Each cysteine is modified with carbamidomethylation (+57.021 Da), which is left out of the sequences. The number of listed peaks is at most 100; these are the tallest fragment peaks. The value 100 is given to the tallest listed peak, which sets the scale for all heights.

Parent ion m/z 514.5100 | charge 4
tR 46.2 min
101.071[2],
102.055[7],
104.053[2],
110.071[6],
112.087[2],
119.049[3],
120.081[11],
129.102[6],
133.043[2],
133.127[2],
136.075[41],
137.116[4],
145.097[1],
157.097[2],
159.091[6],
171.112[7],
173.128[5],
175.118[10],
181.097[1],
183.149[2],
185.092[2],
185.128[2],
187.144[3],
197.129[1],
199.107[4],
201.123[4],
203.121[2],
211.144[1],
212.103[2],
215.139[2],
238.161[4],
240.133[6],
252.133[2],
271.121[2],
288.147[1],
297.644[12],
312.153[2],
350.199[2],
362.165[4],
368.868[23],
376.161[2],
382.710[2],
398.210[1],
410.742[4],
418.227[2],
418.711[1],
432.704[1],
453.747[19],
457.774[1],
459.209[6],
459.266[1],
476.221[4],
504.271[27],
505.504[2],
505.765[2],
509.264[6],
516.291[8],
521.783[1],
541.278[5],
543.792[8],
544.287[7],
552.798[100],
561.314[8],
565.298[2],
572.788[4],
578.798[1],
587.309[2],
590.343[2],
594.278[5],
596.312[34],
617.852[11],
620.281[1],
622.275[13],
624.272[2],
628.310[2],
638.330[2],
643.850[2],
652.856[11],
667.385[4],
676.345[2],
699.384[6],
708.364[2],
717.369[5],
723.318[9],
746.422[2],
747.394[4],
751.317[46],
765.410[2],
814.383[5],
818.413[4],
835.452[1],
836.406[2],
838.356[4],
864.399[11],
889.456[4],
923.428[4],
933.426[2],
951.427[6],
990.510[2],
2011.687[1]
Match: MRNGYELSPTAAANFTRR
Confidence: firm, 99%
Other contenders: -
Chemical formula: C87H139N29O27S; Monoisotopic mass: 2054.0116 Da; Mass error: -0.3 ppm; Matched intensity: 72%; Backbone bonds with an ion: 11 of 17; Source protein: Proteasome subunit beta type-2 (PSMB2, P49721); Observed mass: 2054.011 Da
Assignments: 175.118 y_1, 382.710 y_6++, 835.452 y_7, 418.227 y_7++, 453.747 y_8++, 504.271 y_9++, 552.798 y_10++, 368.868 y_10+++, 596.312 y_11++, 652.856 y_12++, 717.369 y_13++, 288.147 b_2, 459.209 b_4, 622.275 b_5, 751.317 b_6, 376.161 b_6++, 864.399 b_7, 432.704 b_7++, 951.427 b_8, 476.221 b_8++, 676.345 y_5-NH3, 747.394 y_6-NH3, 889.456 y_8-NH3, 990.510 y_9-NH3, 543.792 y_10-H2O++, 544.287 y_10-NH3++, 587.309 y_11-H2O++, 643.850 y_12-H2O++, 708.364 y_13-H2O++, 271.121 b_2-NH3, 933.426 b_8-H2O, 594.278 a_5, 723.318 a_6, 836.406 a_7, 157.097 SP-CO internal, 171.112 PT-CO internal, 173.128 LS-CO internal, 181.097 PT-H2O internal, 185.092 SP internal, 199.107 PT internal, 201.123 LS internal, 102.055 Imm-E, 104.053 Imm-M, 112.087 Imm-R-NH3, 120.081 Imm-F, 136.075 Imm-Y

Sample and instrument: Sampled organism(s): Homo sapiens. Sample conditions: extract: whole proteome; method: triplex SILAC (light/medium/heavy), basic reversed-phase fractionation, Q Exactive; silac mix: light lenalidomide 1 uM, medium lenalidomide 10 uM, heavy DMSO; fraction: 11. Proteins were digested with trypsin. Fragmentation method: HCD.